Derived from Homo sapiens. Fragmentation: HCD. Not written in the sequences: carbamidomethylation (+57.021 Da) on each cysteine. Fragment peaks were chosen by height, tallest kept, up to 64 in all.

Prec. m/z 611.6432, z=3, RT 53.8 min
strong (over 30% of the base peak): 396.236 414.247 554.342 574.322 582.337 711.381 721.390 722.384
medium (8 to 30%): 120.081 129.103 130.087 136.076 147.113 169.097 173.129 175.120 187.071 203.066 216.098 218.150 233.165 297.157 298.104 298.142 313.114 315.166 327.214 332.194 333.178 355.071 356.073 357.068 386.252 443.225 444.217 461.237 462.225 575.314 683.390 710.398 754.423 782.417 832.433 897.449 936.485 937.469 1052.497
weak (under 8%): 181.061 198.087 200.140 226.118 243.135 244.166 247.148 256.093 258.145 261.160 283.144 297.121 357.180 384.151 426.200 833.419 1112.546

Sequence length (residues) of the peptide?
17 amino acid residues.

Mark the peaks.
ion	m/z
y1+	147.113
y2+	218.150
y3+	332.194
y4+	461.237
y5+	574.322
y6+	721.390
y8+	936.485
b3+	327.214
b4+	414.247
b6+	582.337
b7+	711.381
b8+	782.417
b9+	897.449
b11+	1112.546
y1-H2O+	129.103
y1-NH3+	130.087
y2-H2O+	200.140
y3-NH3+	315.166
y4-H2O+	443.225
b4-H2O+	396.236
b5-H2O++	247.148
a4+	386.252
a6+	554.342
a7+	683.390
a8+	754.423
int PA	169.097
int AD	187.071
int SQ-H2O	198.087
int DS	203.066
int SQ	216.098
int FL-CO	233.165
int LE	243.135
int GLS	258.145
int FL	261.160
int PAQ(+0.98)	298.142
int LEN	357.180
imm F	120.081

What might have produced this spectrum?
1. RGLSPAQ(+0.98)ADSQFLENAK	99%

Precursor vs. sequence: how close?
Theory gives m/z 611.6428; the error is then +0.7 ppm.

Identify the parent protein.
Band 4.1-like protein 2 (EPB41L2, O43491), residues 383 to 399.

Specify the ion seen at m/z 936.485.
The signal at m/z 936.485 corresponds to y8+, namely the last 8 residues (SQFLENAK), charge 1+.